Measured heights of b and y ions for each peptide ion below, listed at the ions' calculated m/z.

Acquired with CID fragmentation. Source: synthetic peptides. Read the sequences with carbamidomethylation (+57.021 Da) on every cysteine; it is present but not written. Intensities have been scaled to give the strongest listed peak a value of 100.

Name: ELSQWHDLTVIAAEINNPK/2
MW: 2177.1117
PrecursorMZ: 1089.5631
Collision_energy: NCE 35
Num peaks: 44
330.166 1 b3
358.208 4 y3
458.225 2 b4
472.251 10 y4
485.272 1 y9^2
534.806 1 y10^2
585.330 21 y11^2
585.336 21 y5
605.299 1 b10^2
641.872 1 y12^2
644.304 7 b5
661.841 2 b11^2
697.359 4 b12^2
699.385 1 y13^2
714.378 23 y6
767.915 7 y14^2
781.363 19 b6
785.415 45 y7
856.452 89 y8
860.954 22 y15^2
896.390 26 b7
910.963 2 b16^2
924.984 5 y16^2
967.984 5 b17^2
969.536 100 y9
1009.474 39 b8
1016.510 4 b18^2
1025.042 31 y18^2
1068.605 41 y10
1110.521 19 b9
1169.652 63 y11
1209.590 34 b10
1282.737 42 y12
1322.674 50 b11
1393.711 28 b12
1397.763 69 y13
1464.748 18 b13
1534.822 69 y14
1593.791 17 b14
1706.875 9 b15
1720.902 12 y15
1820.918 5 b16
1934.961 15 b17
1935.992 13 y17

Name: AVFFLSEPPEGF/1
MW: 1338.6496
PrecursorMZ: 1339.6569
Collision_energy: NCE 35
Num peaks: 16
449.203 5 y4
465.250 1 b4
546.256 100 y5
578.334 2 b5
665.366 1 b6
675.298 4 y6
762.330 3 y7
794.408 5 b7
875.415 2 y8
891.461 2 b8
988.514 1 b9
1022.483 2 y9
1117.556 9 b10
1169.551 2 y10
1174.578 36 b11
1268.620 1 y11

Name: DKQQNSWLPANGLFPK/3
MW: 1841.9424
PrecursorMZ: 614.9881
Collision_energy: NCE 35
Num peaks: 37
186.598 1 b3^2
244.129 6 b2
244.166 6 y2
281.173 1 y5^2
338.195 1 y6^2
351.164 2 b6^2
372.188 1 b3
391.234 7 y3
422.240 64 y8^2
444.204 8 b7^2
478.782 16 y9^2
500.246 4 b4
500.746 77 b8^2
504.318 2 y4
549.272 7 b9^2
561.340 6 y5
584.791 11 b10^2
615.338 1 y11^2
641.812 2 b11^2
670.323 3 b12^2
672.359 3 y12^2
675.382 7 y6
701.321 6 b6
726.865 6 b13^2
746.420 4 y7
800.418 13 y14^2
843.472 100 y8
848.926 3 b15^2
864.465 1 y15^2
887.401 13 b7
956.556 6 y9
1000.485 42 b8
1097.537 1 b9
1142.636 1 y10
1168.575 1 b10
1339.639 1 b12
1471.769 1 y13

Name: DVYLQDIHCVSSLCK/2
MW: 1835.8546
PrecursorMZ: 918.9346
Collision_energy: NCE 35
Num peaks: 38
307.143 11 y2
378.166 22 b3
420.228 6 y3
427.199 1 y7^2
491.250 12 b4
495.728 2 y8^2
507.260 12 y4
552.270 2 y9^2
572.758 1 b9^2
594.292 31 y5
609.784 2 y10^2
619.309 4 b5
622.292 2 b10^2
665.808 5 b11^2
673.813 9 y11^2
693.360 16 y6
709.324 1 b12^2
730.355 41 y12^2
734.336 16 b6
765.867 1 b13^2
811.887 78 y13^2
845.882 2 b14^2
847.420 12 b7
853.391 60 y7
861.421 33 y14^2
984.479 28 b8
990.450 100 y8
1103.534 46 y9
1144.509 18 b9
1218.561 70 y10
1243.578 36 b10
1330.610 20 b11
1346.619 39 y11
1417.642 5 b12
1459.703 14 y12
1530.726 13 b13
1622.766 3 y13
1690.756 8 b14

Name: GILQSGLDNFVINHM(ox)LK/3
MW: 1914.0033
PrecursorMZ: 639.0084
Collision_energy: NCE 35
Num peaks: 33
204.120 1 y3^2
260.197 1 y2
284.197 10 b3
386.213 1 y6^2
407.232 1 y3
412.255 6 b4
435.747 1 y7^2
499.287 10 b5
509.281 2 y8^2
544.291 5 y4
556.309 2 b6
623.816 9 y10^2
658.334 1 y5
669.393 1 b7
680.358 11 y11^2
708.869 48 y12^2
752.385 86 y13^2
771.418 1 y6
784.420 1 b8
816.414 82 y14^2
828.414 1 b15^2
870.487 1 y7
872.956 100 y15^2
898.463 1 b9
929.498 2 y16^2
1017.555 1 y8
1045.531 1 b10
1131.598 1 y9
1144.600 1 b11
1246.625 1 y10
1257.684 1 b12
1359.709 1 y11
1503.762 1 y13

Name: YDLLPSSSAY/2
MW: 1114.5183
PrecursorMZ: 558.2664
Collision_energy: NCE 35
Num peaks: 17
182.081 2 y1
253.118 1 y2
279.098 3 b2
340.150 1 y3
392.182 23 b3
427.182 3 y4
505.266 69 b4
514.214 4 y5
602.318 5 b5
611.267 100 y6
689.350 2 b6
724.351 4 y7
776.383 1 b7
837.435 2 y8
863.415 1 b8
934.452 7 b9
952.462 1 y9